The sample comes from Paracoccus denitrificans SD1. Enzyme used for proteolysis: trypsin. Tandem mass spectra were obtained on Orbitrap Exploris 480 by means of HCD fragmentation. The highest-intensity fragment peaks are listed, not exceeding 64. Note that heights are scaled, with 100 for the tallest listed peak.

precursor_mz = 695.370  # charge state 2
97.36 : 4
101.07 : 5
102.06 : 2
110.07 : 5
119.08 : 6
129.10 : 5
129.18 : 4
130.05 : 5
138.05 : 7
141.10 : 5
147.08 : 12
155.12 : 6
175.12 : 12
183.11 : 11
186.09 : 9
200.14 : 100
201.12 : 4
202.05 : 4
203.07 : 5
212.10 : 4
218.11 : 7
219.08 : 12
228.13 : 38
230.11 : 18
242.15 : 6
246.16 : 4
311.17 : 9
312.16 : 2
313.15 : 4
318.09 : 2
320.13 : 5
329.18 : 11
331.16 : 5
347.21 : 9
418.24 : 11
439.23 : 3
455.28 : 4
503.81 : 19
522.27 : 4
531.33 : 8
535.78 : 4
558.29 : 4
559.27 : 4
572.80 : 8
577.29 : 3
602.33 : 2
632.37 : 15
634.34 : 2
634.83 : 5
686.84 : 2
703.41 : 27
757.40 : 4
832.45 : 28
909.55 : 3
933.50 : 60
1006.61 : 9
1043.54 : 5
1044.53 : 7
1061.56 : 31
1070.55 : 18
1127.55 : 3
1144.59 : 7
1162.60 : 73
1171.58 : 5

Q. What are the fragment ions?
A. a2 (200.14); y11 (1162.60); y9 (933.50); b2 (228.13); y10 (1061.56); y8 (832.45); y7 (703.41); TQ internal (230.11); y6 (632.37); y1 (175.12); y4 (418.24); b3 (329.18); b3-H2O (311.17); y3 (347.21); y11-H2O 2+ (572.80); y10-NH3 (1044.53); b11 (1144.59); b10 (1043.54); TQT internal (331.16); immonium Q (101.07); y2 (246.16); TQ-H2O internal (212.10); TQT-H2O internal (313.15); b5 (558.29); y10-H2O 2+ (522.27); b11-NH3 (1127.55); b4-H2O (439.23); b3-NH3 (312.16); immonium E (102.06)

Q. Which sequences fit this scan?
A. NITQTEATLATAR (0.99)

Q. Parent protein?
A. Transcriptional regulator, MerR family (Pden_2867, A1B607), residues 119 to 131.

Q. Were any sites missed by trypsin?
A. None were missed.